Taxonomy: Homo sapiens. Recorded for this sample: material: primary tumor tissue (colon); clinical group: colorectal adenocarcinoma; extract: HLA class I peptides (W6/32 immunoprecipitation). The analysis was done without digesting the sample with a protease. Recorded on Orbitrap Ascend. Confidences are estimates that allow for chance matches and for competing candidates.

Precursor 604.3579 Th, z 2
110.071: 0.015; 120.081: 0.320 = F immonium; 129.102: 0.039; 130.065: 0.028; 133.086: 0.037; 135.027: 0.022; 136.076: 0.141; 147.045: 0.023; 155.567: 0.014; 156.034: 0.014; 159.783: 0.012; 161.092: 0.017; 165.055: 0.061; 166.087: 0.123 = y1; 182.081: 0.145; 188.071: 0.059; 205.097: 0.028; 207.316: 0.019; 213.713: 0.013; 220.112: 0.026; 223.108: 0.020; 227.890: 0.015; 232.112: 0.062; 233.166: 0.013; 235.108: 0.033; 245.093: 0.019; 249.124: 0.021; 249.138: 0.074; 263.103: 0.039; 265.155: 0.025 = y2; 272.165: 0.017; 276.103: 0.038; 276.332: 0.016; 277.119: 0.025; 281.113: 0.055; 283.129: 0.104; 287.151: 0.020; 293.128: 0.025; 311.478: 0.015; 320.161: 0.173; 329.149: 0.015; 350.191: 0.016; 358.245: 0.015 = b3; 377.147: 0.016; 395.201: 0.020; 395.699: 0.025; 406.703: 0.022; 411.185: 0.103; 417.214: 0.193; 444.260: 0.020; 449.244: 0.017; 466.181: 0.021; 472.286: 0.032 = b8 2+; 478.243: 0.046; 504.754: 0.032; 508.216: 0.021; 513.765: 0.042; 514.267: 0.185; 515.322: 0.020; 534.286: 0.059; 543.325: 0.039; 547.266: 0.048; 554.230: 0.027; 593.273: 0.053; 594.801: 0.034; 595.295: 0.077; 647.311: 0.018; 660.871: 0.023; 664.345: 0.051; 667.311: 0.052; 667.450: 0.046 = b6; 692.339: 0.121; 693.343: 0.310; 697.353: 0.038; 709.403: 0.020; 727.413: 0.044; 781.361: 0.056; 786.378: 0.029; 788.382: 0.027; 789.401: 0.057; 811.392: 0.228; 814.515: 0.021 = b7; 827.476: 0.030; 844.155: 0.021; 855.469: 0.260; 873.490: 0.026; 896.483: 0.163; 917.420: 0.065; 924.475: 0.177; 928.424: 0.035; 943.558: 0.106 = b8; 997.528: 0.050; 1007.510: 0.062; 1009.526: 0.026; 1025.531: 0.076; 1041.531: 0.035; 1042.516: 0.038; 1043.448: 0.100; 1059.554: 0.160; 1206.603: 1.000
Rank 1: KTKPIVFEVF
Conf.: highly likely
Theoretical neutral mass: 1206.7012 Da | Share of listed intensity explained: 10% | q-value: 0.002 | Protein: Kinesin-like protein KIF1B (KIF1B, O60333) | Species: Homo sapiens
Another precursor seems to contribute: KYWDVPPPGF, 2+, precursor 603.30. Ions: 223.108 (y2), 320.161 (y3), 417.214 (y4), 478.243 (b3), 514.267 (y5), 593.273 (b4), 692.339 (b5)